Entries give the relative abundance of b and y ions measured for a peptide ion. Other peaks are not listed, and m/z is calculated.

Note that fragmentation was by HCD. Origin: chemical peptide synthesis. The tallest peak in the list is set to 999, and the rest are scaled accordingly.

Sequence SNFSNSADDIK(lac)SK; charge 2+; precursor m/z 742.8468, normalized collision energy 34
1283.611: 120 "y11"
1136.543: 442 "y10"
1049.511: 298 "y9"
935.468: 349 "y8"
848.436: 316 "y7"
777.399: 263 "y6"
662.372: 165 "y5"
637.258: 23 "b6"
568.775: 10 "y10++"
547.345: 199 "y4"
525.259: 276 "y9++"
436.183: 48 "b4"
434.261: 506 "y3"
349.151: 209 "b3"
234.145: 228 "y2"
202.082: 999 "b2"
147.113: 132 "y1"

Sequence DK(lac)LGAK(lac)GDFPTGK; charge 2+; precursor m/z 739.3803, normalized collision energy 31
1162.610: 229 "y11"
1049.526: 720 "y10"
992.505: 112 "y9"
921.468: 47 "y8"
814.430: 39 "b7"
757.409: 28 "b6"
664.330: 13 "y6"
581.809: 13 "y11++"
557.293: 80 "b5"
549.303: 217 "y5"
429.234: 232 "b3"
402.235: 999 "y4"
316.150: 819 "b2"
305.182: 119 "y3"
204.134: 346 "y2"
147.113: 763 "y1"

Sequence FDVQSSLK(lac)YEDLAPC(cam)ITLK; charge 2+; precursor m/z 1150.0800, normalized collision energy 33
577.262: 343 "b5"
490.230: 435 "b4"
474.329: 372 "y4"
362.171: 381 "b3"
361.245: 682 "y3"
263.103: 999 "b2"
260.197: 267 "y2"
147.113: 458 "y1"

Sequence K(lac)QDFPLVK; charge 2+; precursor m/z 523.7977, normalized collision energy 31
900.483: 45 "b7"
846.472: 235 "y7"
801.414: 96 "b6"
718.413: 698 "y6"
688.330: 42 "b5"
603.386: 239 "y5"
591.277: 197 "b4"
456.318: 420 "y4"
444.209: 255 "b3"
423.740: 33 "y7++"
359.265: 62 "y3"
344.669: 68 "b5++"
329.182: 392 "b2"
302.197: 6 "y5++"
246.181: 426 "y2"
147.113: 999 "y1"

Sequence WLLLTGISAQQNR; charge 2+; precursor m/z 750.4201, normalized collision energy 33
1313.754: 47 "y12"
1200.670: 663 "y11"
1087.585: 624 "y10"
974.501: 999 "y9"
955.561: 28 "b9"
873.454: 736 "y8"
816.432: 181 "y7"
703.348: 523 "y6"
616.316: 121 "y5"
545.279: 94 "y4"
417.220: 62 "y3"
413.255: 331 "b3"
300.171: 779 "b2"
289.162: 32 "y2"
175.119: 143 "y1"

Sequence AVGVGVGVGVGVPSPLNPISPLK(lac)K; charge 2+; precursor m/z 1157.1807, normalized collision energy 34
1617.957: 88 "y15"
639.382: 21 "b8"
540.314: 37 "b7"
483.293: 290 "b6"
384.224: 999 "b5"
327.203: 750 "b4"
228.134: 196 "b3"
171.113: 35 "b2"
147.113: 120 "y1"

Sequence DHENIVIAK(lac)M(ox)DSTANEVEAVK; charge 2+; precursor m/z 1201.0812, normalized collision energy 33
708.331: 845 "b6"
609.263: 993 "b5"
496.179: 943 "b4"
382.136: 839 "b3"
253.093: 999 "b2"
147.113: 283 "y1"

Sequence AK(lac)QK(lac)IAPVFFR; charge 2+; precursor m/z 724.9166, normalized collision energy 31
1177.673: 602 "y9"
1049.614: 491 "y8"
980.578: 21 "b8"
881.509: 7 "b7"
849.498: 999 "y7"
784.456: 25 "b6"
736.414: 929 "y6"
713.419: 57 "b5"
665.377: 926 "y5"
600.335: 351 "b4"
589.340: 56 "y9++"
568.324: 65 "y4"
469.256: 130 "y3"
400.219: 311 "b3"
333.192: 4 "y5++"
322.187: 166 "y2"
272.160: 885 "b2"
175.119: 304 "y1"

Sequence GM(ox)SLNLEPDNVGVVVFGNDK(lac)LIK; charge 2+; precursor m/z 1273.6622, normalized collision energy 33
1915.017: 66 "y17"
1785.974: 893 "y16"
1573.895: 198 "y14"
1459.852: 139 "y13"
1360.783: 827 "y12"
1303.762: 148 "y11"
1204.694: 669 "y10"
1186.541: 47 "b11"
1105.625: 726 "y9"
1006.557: 999 "y8"
893.491: 32 "y16++"
859.488: 740 "y7"
802.467: 150 "y6"
761.350: 138 "b7"
688.424: 177 "y5"
632.307: 198 "b6"
573.397: 393 "y4"
519.223: 106 "b5"
405.180: 98 "b4"
373.281: 136 "y3"
292.096: 381 "b3"
260.197: 120 "y2"
205.064: 281 "b2"
147.113: 106 "y1"

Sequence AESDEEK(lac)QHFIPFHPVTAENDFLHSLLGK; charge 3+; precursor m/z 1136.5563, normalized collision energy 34
1767.797: 216 "b14"
1640.864: 788 "y15"
1630.738: 245 "b13"
1602.767: 96 "b27++"
1543.812: 114 "y14"
1444.743: 375 "y13"
1438.740: 163 "y24++"
1386.617: 999 "b11"
1377.638: 123 "b23++"
1343.695: 110 "y12"
1321.096: 129 "b22++"
1273.533: 757 "b10"
1247.562: 189 "b21++"
1143.616: 142 "y10"
1126.465: 394 "b9"
1011.526: 218 "y18++"
989.406: 156 "b8"
982.463: 93 "b16++"
914.546: 149 "y8"
889.465: 174 "y16++"
884.402: 137 "b14++"
820.936: 246 "y15++"
767.477: 68 "y7"
742.339: 82 "b12++"
654.393: 407 "y6"
532.189: 115 "b5"
517.334: 415 "y5"
430.302: 193 "y4"
317.218: 293 "y3"
288.119: 58 "b3"
204.134: 320 "y2"
201.087: 221 "b2"
147.113: 116 "y1"

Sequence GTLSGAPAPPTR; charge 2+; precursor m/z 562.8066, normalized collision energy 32
966.537: 29 "y10"
853.453: 266 "y9"
766.421: 266 "y8"
752.394: 1 "b9"
709.399: 100 "y7"
655.341: 6 "b8"
638.362: 999 "y6"
584.304: 2 "b7"
541.309: 39 "y5"
487.251: 28 "b6"
483.772: 1 "y10++"
470.272: 180 "y4"
427.230: 2 "y9++"
383.714: 1 "y8++"
373.219: 29 "y3"
359.193: 48 "b4"
355.203: 13 "y7++"
319.685: 121 "y6++"
276.167: 4 "y2"
272.160: 30 "b3"
175.119: 68 "y1"
159.076: 56 "b2"

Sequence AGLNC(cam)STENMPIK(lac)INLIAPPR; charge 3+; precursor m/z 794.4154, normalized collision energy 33
1303.810: 295 "y11"
1206.757: 99 "y10"
1093.673: 349 "y9"
893.557: 606 "y8"
780.473: 877 "y7"
744.845: 16 "b13++"
666.430: 292 "y6"
652.408: 87 "y11++"
553.346: 813 "y5"
440.262: 802 "y4"
369.224: 999 "y3"
356.193: 107 "b4"
272.172: 61 "y2"
242.150: 53 "b3"
175.119: 234 "y1"

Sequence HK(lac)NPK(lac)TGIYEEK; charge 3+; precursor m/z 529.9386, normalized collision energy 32
1183.611: 7 "b9"
1020.547: 36 "b8"
907.463: 54 "b7"
850.442: 22 "b6"
839.415: 999 "y7"
749.394: 124 "b5"
738.367: 583 "y6"
681.345: 178 "y5"
568.795: 288 "y9++"
568.261: 678 "y4"
549.278: 181 "b4"
454.235: 23 "b7++"
452.225: 773 "b3"
425.725: 275 "b6++"
420.211: 52 "y7++"
405.198: 208 "y3"
375.201: 61 "b5++"
341.176: 171 "y5++"
338.182: 947 "b2"
284.634: 6 "y4++"
276.155: 342 "y2"
275.143: 16 "b4++"
147.113: 619 "y1"